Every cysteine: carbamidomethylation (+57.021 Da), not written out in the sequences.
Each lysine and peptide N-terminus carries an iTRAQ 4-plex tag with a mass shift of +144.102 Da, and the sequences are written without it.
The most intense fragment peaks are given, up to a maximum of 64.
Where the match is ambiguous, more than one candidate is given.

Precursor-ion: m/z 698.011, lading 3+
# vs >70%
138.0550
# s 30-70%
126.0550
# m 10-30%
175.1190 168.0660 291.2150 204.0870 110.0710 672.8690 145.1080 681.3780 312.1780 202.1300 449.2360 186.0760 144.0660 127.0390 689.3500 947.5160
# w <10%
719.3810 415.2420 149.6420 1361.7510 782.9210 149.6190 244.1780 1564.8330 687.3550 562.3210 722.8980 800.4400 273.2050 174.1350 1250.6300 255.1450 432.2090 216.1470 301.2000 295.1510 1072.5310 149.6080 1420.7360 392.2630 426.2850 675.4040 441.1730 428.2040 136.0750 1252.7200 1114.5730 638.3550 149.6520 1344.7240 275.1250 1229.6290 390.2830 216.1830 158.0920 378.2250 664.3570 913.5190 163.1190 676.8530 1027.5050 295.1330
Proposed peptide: GVN[Glycan:HexNAc2Hex2]GSQLLHHR (high, 90%)
Calculated monoisotopic mass: 2091.0090 Da; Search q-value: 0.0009; Organism: Mus musculus
Peak identities: 175.1190 y1; 312.1780 y2; 449.2360 y3; 562.3210 y4; 675.4040 y5; 947.5160 y8; 202.1300 b1; 301.2000 b2; 415.2420 b3; 687.3550 b6; 800.4400 b7; 913.5190 b8; 158.0920 y1-NH3; 295.1510 y2-NH3; 432.2090 y3-NH3; 174.1350 a1; 273.2050 a2; 138.0550 HexNAc fragment oxonium; 144.0660 HexNAc fragment oxonium; 168.0660 HexNAc-2H2O oxonium; 186.0760 HexNAc-H2O oxonium; 204.0870 HexNAc oxonium; 681.3780 Y0 2+; 782.9210 Y1 2+; 1361.7510 Y0; 1564.8330 Y1; 275.1250 int(HH); 110.0710 imm. H; 145.1080 cleaved tag

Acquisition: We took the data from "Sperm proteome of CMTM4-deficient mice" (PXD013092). The sample material stems from Mus musculus. Proteins were subjected to digestion with trypsin. The instrument used was Q Exactive.